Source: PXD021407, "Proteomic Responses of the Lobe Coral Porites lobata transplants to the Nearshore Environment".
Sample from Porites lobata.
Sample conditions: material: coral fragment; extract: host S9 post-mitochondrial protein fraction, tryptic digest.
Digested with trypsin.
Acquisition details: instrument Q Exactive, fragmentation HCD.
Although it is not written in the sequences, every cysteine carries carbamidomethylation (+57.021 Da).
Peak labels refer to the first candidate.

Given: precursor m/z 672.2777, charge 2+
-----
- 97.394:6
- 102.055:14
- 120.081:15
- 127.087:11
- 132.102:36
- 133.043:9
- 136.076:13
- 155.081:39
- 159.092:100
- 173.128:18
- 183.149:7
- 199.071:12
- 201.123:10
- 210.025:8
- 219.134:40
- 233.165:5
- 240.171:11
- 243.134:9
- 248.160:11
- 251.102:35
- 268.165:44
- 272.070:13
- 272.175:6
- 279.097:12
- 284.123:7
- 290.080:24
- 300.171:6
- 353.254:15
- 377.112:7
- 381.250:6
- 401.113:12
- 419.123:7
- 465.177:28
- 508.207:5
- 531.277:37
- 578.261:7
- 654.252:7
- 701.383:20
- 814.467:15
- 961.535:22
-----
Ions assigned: 132.102 [y1 +L], 219.134 [y2 +S], 508.207 [y4 +CE], 279.097 [b2 +DY], 465.177 [b3 +W], 578.261 [b4 +L], 201.123 [y2-18], 251.102 [a2], 243.134 [int. LE], 272.070 [int. EC-18], 272.175 [int. WL-28], 290.080 [int. EC], 300.171 [int. WL], 377.112 [int. CES], 401.113 [int. EEC-18], 419.123 [int. EEC], 102.055 [Imm-E], 133.043 [Imm-C(cam)], 136.076 [Imm-Y], 159.092 [Imm-W]
Peptide call: DYWLEECESL 0.99
Mods: only the fixed ones
Molecular formula: C59H82N12O22S
Theoretical neutral mass: 1342.5387 Da
Share of listed intensity explained: 55%
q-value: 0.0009
Protein's organism: Porites lobata
Observed mass: 1342.541 Da